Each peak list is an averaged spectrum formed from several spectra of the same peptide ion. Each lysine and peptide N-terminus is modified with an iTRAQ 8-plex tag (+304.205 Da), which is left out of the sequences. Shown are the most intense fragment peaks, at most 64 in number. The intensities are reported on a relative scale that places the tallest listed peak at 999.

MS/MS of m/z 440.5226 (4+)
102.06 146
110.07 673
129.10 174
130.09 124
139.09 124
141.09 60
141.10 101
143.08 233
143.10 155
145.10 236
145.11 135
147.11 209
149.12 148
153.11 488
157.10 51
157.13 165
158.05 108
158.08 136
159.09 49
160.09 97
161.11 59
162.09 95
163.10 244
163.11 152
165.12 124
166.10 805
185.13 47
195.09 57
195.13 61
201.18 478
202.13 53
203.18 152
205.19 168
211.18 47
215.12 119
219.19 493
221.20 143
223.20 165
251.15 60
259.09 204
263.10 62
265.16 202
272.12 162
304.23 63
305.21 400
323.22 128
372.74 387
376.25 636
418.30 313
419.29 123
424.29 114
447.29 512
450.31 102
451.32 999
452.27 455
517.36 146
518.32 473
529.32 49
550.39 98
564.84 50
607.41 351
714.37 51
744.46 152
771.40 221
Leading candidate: AAALAAEIHGVK (near certain, 99%)
PTMs: only the fixed ones | Elemental formula: C65[13C]14H135N21[15N]2O21 | Theoretical neutral mass: 1758.0613 Da | Intensity explained: 38% | Bonds covered: 9 of 11 | Source protein: Ribosomal RNA small subunit methyltransferase I (rsmI, P67087) | Residues the ladder does not order: A6-I8
Annotation:
  102.06 E immonium
  110.07 H immonium
  272.12 internal AAE
  305.21 cleaved tag
  372.74 y4(2+)
  376.25 b1
  419.29 a2
  447.29 b2
  451.32 y1
  518.32 b3
  529.32 y7(2+)
  550.39 y2
  564.84 y8(2+)
  607.41 y3
  744.46 y4

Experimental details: The sample analysed here came from Escherichia coli. Fragmentation type: HCD.